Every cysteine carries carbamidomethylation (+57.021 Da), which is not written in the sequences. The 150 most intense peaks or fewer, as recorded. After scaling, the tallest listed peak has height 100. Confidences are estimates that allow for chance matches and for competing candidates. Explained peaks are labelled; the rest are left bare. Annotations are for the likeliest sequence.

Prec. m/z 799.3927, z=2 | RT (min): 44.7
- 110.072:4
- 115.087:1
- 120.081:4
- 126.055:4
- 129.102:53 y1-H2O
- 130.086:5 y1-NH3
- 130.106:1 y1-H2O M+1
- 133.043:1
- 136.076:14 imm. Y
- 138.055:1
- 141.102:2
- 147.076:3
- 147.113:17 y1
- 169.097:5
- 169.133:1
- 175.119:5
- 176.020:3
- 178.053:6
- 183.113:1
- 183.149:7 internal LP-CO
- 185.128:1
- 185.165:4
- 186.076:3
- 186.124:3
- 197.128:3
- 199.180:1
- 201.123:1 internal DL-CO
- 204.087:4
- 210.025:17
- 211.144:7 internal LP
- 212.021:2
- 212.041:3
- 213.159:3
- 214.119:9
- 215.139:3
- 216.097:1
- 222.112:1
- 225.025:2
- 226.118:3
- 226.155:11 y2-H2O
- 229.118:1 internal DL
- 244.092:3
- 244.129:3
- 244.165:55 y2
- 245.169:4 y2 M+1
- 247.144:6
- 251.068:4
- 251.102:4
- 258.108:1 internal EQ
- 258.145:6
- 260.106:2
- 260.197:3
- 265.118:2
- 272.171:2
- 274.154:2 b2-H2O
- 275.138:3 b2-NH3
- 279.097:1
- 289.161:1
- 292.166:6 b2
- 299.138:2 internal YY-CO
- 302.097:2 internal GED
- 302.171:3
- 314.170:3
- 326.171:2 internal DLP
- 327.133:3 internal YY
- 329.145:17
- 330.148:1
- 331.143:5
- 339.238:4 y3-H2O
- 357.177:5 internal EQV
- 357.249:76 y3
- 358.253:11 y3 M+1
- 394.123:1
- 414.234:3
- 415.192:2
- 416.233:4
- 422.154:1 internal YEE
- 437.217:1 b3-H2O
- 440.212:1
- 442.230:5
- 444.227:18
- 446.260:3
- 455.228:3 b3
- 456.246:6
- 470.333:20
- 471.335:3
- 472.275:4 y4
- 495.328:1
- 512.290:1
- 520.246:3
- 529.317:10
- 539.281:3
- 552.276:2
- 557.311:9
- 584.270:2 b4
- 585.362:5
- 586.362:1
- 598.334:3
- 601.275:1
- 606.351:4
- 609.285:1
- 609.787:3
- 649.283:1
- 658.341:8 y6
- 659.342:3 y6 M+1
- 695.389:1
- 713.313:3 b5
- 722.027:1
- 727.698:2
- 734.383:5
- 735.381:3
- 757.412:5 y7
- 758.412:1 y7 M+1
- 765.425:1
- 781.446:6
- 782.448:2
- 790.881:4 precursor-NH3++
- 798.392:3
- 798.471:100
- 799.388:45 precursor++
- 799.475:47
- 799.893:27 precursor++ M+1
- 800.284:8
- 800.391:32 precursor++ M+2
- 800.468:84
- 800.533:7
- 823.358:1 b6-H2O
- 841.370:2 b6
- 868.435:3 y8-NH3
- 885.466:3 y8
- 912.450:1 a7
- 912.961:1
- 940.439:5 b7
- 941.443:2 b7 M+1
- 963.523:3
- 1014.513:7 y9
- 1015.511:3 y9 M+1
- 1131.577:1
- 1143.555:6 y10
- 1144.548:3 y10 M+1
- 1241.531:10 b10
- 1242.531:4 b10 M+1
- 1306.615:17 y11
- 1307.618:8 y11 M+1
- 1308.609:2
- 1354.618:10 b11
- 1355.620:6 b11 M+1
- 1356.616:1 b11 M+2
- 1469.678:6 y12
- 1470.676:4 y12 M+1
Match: KYYEEQVGEDLPK
Match confidence: almost certain, 99%
Modified residues: none
Elemental formula: C72H108N16O25
From protein: phosphoenolpyruvate carboxykinase (GTP) (PLOB_00004381, A0ABN8QBF0)
Location: 598-610
Organism: Porites lobata
Neutral mass: 1596.771 Da

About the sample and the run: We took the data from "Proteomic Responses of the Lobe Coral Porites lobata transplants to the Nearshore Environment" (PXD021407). The sample was sourced from Porites lobata. Reciprocal transplant experiment with lobe coral colonies from a polluted nearshore site and a less polluted offshore site, testing whether the populations are locally adapted. Fragments of three colonies per population were back- or cross-transplanted for 30 days (4 origin-by-site treatments) and the coral host proteome was compared. The sample: material: coral fragment; extract: host S9 post-mitochondrial protein fraction, tryptic digest. Proteins were proteolysed with trypsin. Instrument used: Q Exactive. Fragmentation used: HCD.